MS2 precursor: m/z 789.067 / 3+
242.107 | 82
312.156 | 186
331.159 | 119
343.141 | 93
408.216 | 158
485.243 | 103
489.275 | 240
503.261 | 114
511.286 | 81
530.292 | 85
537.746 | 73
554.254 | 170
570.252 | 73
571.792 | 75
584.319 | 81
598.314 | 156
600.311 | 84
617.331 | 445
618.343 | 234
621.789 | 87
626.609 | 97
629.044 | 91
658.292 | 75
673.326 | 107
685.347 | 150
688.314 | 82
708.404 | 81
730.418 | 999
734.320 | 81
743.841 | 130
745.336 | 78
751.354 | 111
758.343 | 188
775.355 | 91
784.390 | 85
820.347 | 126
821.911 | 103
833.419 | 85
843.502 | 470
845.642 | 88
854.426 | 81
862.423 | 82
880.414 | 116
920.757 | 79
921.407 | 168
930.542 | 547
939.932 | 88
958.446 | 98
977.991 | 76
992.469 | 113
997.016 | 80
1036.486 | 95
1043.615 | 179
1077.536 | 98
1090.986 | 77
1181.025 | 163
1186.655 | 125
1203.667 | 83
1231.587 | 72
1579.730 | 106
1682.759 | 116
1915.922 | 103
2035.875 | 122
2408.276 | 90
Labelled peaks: 331.159 b4, 489.275 y4, 598.314 b7-H2O, 600.311 y5-NH3, 617.331 y5, 685.347 b8-H2O, 730.418 y6, 843.502 y7, 930.542 y8, 1043.615 y9
Ranking:
- ATSAATLSC(+57.02)LGEC(+57.02)LSLLQQSVR (0.90)
Modified residues: carbamidomethylation on C9 and carbamidomethylation on C13 | Theoretical neutral mass: 2364.1777 Da | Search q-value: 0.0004 | Protein match: Oxysterol-binding protein-related protein 10 (Osbpl10, S4R1M9) | Organism: Mus musculus | Residues whose order the peaks leave open: A1-A4, A5-C13, Q19-R22

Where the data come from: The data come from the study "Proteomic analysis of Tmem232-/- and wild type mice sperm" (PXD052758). Organism(s): Mus musculus. Experimental condition: material: sperm from caudal epididymis; time: 8 weeks old; multiplexed genotypes: Tmem232 knockout and wild type. Peptides were generated by digestion with trypsin. MS/MS acquired on timsTOF Pro. Note that fragments of known charge are reported as if singly charged.